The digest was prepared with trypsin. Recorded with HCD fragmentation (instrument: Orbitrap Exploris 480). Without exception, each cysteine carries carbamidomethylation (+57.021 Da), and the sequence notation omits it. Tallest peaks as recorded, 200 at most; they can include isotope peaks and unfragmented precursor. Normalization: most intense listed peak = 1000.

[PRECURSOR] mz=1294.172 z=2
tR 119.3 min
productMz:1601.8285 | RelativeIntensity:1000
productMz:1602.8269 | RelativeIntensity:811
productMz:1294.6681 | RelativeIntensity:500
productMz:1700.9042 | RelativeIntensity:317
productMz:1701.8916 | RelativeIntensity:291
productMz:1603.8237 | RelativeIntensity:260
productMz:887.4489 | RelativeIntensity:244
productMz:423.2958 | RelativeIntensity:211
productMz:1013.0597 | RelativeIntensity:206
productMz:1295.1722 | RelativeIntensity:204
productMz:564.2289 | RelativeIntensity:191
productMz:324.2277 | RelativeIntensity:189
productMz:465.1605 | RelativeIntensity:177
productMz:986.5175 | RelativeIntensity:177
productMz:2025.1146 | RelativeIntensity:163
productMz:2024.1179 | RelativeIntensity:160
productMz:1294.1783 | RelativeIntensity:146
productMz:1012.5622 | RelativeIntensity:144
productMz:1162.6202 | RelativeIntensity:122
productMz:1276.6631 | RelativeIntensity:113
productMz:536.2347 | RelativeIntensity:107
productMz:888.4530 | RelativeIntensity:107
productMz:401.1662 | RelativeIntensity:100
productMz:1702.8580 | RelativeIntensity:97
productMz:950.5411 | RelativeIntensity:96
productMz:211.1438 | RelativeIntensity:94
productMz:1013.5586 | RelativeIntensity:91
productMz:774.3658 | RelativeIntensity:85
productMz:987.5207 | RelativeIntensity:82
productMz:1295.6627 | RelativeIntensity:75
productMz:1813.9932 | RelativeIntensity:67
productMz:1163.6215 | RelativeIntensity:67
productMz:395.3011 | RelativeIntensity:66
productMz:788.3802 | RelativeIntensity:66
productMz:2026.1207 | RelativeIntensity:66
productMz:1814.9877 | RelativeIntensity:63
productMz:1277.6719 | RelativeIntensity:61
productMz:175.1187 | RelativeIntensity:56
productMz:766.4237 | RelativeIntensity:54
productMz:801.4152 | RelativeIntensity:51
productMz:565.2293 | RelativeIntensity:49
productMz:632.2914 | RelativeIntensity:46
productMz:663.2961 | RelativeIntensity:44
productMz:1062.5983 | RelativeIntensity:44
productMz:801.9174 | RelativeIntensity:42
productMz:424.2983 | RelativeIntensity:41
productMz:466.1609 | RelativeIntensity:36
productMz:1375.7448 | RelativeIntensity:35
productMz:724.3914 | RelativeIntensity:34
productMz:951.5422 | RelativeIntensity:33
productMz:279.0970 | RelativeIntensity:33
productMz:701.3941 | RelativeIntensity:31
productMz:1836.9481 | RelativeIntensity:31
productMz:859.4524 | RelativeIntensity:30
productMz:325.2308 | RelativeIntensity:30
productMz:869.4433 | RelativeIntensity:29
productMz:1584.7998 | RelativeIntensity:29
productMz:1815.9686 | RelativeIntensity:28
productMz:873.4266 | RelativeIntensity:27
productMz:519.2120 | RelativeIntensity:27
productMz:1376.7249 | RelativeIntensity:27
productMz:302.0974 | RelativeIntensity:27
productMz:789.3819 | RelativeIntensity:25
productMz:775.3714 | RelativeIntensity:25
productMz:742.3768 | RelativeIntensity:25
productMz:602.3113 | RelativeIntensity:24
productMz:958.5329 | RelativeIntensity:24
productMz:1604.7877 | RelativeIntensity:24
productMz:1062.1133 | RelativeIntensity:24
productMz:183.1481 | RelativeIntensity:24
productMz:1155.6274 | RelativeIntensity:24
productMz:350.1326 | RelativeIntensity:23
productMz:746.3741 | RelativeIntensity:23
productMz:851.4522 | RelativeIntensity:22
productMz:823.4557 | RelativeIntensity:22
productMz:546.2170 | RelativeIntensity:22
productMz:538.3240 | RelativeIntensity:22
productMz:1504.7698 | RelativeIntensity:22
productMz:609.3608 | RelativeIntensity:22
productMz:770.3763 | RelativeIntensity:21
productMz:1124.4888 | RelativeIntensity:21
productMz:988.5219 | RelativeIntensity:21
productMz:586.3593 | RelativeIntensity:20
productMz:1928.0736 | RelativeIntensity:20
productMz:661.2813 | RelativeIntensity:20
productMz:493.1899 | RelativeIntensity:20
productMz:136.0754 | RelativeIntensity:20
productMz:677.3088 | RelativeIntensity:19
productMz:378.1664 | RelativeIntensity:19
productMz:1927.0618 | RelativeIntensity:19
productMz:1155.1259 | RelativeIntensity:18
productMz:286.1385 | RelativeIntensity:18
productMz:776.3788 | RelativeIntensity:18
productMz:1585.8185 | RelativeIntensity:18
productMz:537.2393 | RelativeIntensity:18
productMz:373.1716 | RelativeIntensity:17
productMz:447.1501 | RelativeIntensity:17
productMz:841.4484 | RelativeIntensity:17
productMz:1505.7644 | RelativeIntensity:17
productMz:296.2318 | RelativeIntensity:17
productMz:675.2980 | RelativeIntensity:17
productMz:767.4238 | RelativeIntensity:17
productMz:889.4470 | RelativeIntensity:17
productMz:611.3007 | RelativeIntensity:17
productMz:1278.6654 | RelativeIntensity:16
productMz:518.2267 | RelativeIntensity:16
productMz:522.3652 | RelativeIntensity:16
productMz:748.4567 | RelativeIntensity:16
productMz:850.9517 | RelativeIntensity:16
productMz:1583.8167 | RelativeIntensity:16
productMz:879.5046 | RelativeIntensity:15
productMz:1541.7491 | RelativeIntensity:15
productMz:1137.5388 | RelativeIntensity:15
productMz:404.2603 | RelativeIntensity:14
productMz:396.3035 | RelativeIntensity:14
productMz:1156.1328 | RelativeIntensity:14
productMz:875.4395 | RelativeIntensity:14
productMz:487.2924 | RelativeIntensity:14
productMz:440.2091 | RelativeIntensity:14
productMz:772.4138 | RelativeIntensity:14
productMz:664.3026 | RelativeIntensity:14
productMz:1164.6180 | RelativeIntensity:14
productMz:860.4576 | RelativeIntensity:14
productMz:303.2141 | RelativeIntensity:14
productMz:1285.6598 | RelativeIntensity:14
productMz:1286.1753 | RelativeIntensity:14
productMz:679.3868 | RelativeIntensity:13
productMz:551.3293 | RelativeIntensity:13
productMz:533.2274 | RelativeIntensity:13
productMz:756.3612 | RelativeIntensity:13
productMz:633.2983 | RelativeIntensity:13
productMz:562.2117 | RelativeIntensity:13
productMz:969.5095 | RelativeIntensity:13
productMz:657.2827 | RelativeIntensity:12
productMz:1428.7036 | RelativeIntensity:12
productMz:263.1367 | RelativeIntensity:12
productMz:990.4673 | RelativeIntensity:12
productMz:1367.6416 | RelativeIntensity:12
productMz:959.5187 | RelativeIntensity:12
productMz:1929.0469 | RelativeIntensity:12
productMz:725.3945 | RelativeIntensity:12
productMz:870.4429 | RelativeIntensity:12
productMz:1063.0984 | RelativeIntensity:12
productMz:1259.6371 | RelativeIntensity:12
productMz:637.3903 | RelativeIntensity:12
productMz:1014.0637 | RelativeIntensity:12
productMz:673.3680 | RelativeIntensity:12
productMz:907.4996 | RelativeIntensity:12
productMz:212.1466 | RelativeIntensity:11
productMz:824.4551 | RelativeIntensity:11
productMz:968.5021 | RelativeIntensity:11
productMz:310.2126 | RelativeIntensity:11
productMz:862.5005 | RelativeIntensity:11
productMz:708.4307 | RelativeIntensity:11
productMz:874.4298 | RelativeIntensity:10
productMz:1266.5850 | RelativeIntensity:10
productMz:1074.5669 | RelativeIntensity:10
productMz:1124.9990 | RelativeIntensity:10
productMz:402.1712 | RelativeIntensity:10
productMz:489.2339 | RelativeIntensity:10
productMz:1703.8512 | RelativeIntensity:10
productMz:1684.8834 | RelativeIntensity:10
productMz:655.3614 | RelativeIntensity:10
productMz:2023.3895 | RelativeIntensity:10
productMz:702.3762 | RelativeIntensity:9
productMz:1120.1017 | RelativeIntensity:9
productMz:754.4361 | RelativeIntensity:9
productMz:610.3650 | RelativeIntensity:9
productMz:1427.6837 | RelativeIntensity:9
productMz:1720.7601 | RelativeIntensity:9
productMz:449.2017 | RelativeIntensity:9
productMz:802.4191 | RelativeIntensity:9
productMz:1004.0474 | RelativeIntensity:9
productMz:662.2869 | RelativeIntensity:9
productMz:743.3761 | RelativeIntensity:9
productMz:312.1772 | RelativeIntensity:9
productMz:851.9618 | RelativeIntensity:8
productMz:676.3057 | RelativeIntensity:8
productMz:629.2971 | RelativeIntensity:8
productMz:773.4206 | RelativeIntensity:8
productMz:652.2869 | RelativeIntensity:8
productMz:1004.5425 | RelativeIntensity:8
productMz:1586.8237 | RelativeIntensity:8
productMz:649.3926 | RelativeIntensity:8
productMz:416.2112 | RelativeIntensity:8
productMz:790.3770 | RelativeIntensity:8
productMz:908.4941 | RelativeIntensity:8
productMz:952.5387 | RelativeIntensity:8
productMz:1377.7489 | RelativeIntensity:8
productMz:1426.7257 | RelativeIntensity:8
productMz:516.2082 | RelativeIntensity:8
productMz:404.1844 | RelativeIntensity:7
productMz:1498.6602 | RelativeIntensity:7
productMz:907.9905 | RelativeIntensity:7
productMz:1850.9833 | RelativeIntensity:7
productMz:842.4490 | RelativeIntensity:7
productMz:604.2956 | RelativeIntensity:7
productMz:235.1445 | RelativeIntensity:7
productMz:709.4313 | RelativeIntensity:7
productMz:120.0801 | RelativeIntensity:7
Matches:
1. YDADVPLIVPEVNPDAISQFTKR (prob. 99%)
Modifications: none
Chemical formula: C117H183N29O37
Bond coverage: 19 of 22
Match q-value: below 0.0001
Fragment matches: y1 = 175.1187 | y2 = 303.2141 | y3 = 404.2603 | y4 = 551.3293 | y5 = 679.3868 | y6 = 766.4237 | y7 = 879.5046 | y8 = 950.5411 | y10 = 1162.6202 | y11 = 1276.6631 | y13 = 1504.7698 | y14 = 1601.8285 | y14++ = 801.4152 | y15 = 1700.9042 | y15++ = 850.9517 | y16 = 1813.9932 | y16++ = 907.4996 | y17 = 1927.0618 | y18 = 2024.1179 | y18++ = 1012.5622 | y21++ = 1155.1259 | b2 = 279.0970 | b3 = 350.1326 | b4 = 465.1605 | b5 = 564.2289 | b6 = 661.2813 | b7 = 774.3658 | b8 = 887.4489 | b9 = 986.5175 | y11-NH3 = 1259.6371 | y14-H2O = 1583.8167 | y14-NH3 = 1584.7998 | y18-NH3++ = 1004.0474 | b4-H2O = 447.1501 | b5-H2O = 546.2170 | b7-H2O = 756.3612 | b8-H2O = 869.4433 | b9-H2O = 968.5021 | a5 = 536.2347 | a7 = 746.3741 | a8 = 859.4524 | precursor-NH3++ = 1285.6598 | precursor++ = 1294.1783 | PL-CO internal = 183.1481 | PL internal = 211.1438 | ADV internal = 286.1385 | DAD internal = 302.0974 | VPL internal = 310.2126 | PLI internal = 324.2277 | DADV internal = 401.1662 | VPLI internal = 423.2958 | PLIVPE internal = 649.3926 | imm. F = 120.0801 | imm. Y = 136.0754 | PL internal isotope = 212.1466 | PLI internal isotope = 325.2308 | DADV internal isotope = 402.1712 | VPLI internal isotope = 424.2983 | b4 isotope = 466.1609 | a5 isotope = 537.2393 | b5 isotope = 565.2293 | b6 isotope = 662.2869 | y6 isotope = 767.4238 | b7 isotope = 775.3714 | b7 2nd isotope = 776.3788 | y14++ isotope = 801.9174 | y14++ 2nd isotope = 802.4191 | y15++ isotope = 851.4522 | a8 isotope = 860.4576 | b8-H2O isotope = 870.4429 | b8 isotope = 888.4530 | y8 isotope = 951.5422 | y8 2nd isotope = 952.5387 | b9-H2O isotope = 969.5095 | b9 isotope = 987.5207 | b9 2nd isotope = 988.5219 | y18-NH3++ isotope = 1004.5425 | y18++ isotope = 1013.0597 | y18++ 2nd isotope = 1013.5586 | y18++ 3rd isotope = 1014.0637 | y21++ isotope = 1155.6274 | y21++ 2nd isotope = 1156.1328 | y10 isotope = 1163.6215 | y10 2nd isotope = 1164.6180 | y11 isotope = 1277.6719 | y11 2nd isotope = 1278.6654 | y13 isotope = 1505.7644 | y14 isotope = 1602.8269 | y14 2nd isotope = 1603.8237 | y16 isotope = 1814.9877 | y17 isotope = 1928.0736 | y18 isotope = 2025.1146 | y18 2nd isotope = 2026.1207